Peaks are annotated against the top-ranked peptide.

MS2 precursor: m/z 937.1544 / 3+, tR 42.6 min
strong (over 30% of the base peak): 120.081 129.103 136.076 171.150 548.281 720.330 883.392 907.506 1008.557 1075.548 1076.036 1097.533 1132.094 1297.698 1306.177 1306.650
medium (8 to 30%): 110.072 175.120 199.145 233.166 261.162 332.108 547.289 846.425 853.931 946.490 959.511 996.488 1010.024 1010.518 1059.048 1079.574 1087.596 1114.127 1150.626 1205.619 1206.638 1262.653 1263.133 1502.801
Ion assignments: 175.12 y1 +R | 548.28 y5 | 720.33 y7 +GD | 883.39 y8 +Y | 996.49 y9 +I | 1097.53 y10 +T | 853.93 y15²⁺ | 1010.02 y18²⁺ +QAL | 1075.55 y19²⁺ +M | 1132.09 y20²⁺ +I | 1205.62 y21²⁺ +F | 1262.65 y22²⁺ +N | 199.15 b2 +VV | 547.29 b5 +SNF | 1502.80 b13 | 171.15 a2 | 233.17 internal FI-CO | 261.16 internal FI | 120.08 immonium F | 136.08 immonium Y | 1010.52 y18²⁺+i
Possible peptides:
* VVSNFIMQALRNEPITIYGDGSQTR (very high, 99%)
Modifications: none
Elemental formula: C122H197N35O39S
Error: +6.6 ppm
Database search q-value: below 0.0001
Protein's organism: Nitratidesulfovibrio vulgaris
Neutral mass: 2808.441 Da
Apparently also in the isolation window: SDEVFFAATGISGGTFLR [z=2] - 332.11 b3 | 907.51 y9 | 1008.56 y10 | 1150.63 y12 | 1297.70 y13

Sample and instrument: Organisms in this study: Nitratidesulfovibrio vulgaris str. Hildenborough and Methanococcus maripaludis S2. Sample conditions: material: whole cells; medium: CCMA medium, anaerobic, 37 °C; time: stationary phase. Proteolysis was carried out with trypsin. Spectra were recorded on Orbitrap Exploris 480 using HCD fragmentation.